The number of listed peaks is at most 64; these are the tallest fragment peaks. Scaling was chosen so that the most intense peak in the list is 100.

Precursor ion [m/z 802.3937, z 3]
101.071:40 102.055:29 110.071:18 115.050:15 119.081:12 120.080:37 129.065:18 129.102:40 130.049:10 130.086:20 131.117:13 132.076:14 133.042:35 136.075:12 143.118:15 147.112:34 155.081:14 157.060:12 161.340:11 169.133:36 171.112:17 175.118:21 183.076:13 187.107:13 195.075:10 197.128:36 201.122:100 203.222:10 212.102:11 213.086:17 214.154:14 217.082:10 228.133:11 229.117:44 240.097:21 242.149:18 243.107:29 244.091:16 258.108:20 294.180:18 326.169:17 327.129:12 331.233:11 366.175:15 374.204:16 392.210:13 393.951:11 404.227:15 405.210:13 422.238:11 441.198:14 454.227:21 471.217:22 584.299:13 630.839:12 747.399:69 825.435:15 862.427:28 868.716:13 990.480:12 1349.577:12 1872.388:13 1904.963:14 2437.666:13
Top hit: DLGGQIQILTC[+57.0215]SEQDPVEQFK, very strong, 99%
PTMs: carbamidomethylation on C11
Formula: C103H165N27O37S
Calculated monoisotopic mass: 2404.1580 Da
Share of listed intensity explained: 55%
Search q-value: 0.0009
Measured neutral mass: 2404.159 Da
Explained peaks: y1 = 147.112; y2 = 294.180; y3 = 422.238; y6 = 747.399; y6^2+ = 374.204; y7 = 862.427; y8 = 990.480; b2 = 229.117; b5 = 471.217; b6 = 584.299; b8 = 825.435; y1-18 = 129.102; y1-17 = 130.086; y3-18 = 404.227; y3-17 = 405.210; a2 = 201.122; LGG internal = 228.133; GGQ internal = 243.107; PVE internal = 326.169; DPVE internal = 441.198; PVEQ internal = 454.227; Imm-Q = 101.071; Imm-E = 102.055; Imm-F = 120.080; Imm-C(cam) = 133.042

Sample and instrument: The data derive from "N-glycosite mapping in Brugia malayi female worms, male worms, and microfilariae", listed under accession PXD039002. The sample analysed here came from Brugia malayi. Worm lysis in SDS/DTT, FASP trypsin digestion, optional Fbs1-GYR N-glycopeptide enrichment, PNGase F deglycosylation in 18O water; nanoLC C18 (Aurora 25 cm) 180 min gradient, Q Exactive, top-10 stepped-energy HCD, technical triplicates. Sample conditions: material: whole worms; time: adult male; treatment: PNGase F deglycosylation in 18O water; extract: total tryptic peptides (no enrichment). Digestion was done with trypsin. Run on Q Exactive.